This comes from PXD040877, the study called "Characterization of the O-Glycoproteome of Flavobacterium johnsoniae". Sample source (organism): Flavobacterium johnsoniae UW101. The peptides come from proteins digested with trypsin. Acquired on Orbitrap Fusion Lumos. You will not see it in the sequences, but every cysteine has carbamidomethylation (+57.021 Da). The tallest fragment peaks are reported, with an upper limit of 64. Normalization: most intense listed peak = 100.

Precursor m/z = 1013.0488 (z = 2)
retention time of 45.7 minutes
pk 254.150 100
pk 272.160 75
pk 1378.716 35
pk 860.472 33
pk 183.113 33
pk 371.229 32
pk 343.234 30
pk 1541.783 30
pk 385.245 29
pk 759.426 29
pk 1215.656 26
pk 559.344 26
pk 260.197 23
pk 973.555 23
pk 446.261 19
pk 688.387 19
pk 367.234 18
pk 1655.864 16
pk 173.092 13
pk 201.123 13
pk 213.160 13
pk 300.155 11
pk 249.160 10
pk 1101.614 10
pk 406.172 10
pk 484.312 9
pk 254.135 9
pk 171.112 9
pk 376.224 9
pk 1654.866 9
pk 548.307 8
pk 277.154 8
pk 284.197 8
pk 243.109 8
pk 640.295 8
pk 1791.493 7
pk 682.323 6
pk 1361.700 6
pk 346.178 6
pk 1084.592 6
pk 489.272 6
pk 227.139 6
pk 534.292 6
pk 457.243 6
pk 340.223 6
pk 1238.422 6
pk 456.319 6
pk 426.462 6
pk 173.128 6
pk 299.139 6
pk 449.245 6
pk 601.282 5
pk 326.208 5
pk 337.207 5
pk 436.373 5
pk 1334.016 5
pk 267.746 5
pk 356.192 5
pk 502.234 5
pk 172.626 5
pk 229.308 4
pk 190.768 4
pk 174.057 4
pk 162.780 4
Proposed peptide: VTAVLYYNQLTAELGEIK - confident
Modified residues: none; Chemical formula: C93H149N21O29; Error: +0.0 ppm; Share of listed intensity explained: 82%; Cleavages seen: 14 of 17; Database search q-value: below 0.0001; Residues whose order the peaks leave open: V1-T2, G15-E16, I17-K18
Fragment annotation:
| m/z | ion |
|---|---|
| 260.197 | y2 |
| 446.261 | y4 |
| 559.344 | y5 |
| 688.387 | y6 |
| 759.426 | y7 |
| 860.472 | y8 |
| 973.555 | y9 |
| 1101.614 | y10 |
| 1215.656 | y11 |
| 1378.716 | y12 |
| 1541.783 | y13 |
| 1654.866 | y14 |
| 201.123 | b2 |
| 272.160 | b3 |
| 371.229 | b4 |
| 484.312 | b5 |
| 1084.592 | y10-NH3 |
| 1361.700 | y12-NH3 |
| 183.113 | b2-H2O |
| 254.150 | b3-H2O |
| 173.128 | a2 |
| 343.234 | a4 |
| 456.319 | a5 |
| 171.112 | internal-AV |
| 173.092 | internal-TA |
| 213.160 | internal-VL |
| 243.109 | internal-NQ |
| 249.160 | internal-LY-CO |
| 277.154 | internal-LY |
| 284.197 | internal-AVL |
| 300.155 | internal-ELG |
| 356.192 | internal-NQL |
| 376.224 | internal-VLY |
| 385.245 | internal-TAVL |
| 406.172 | internal-YNQ |
| 457.243 | internal-NQLT |
| 1655.864 | y14+i |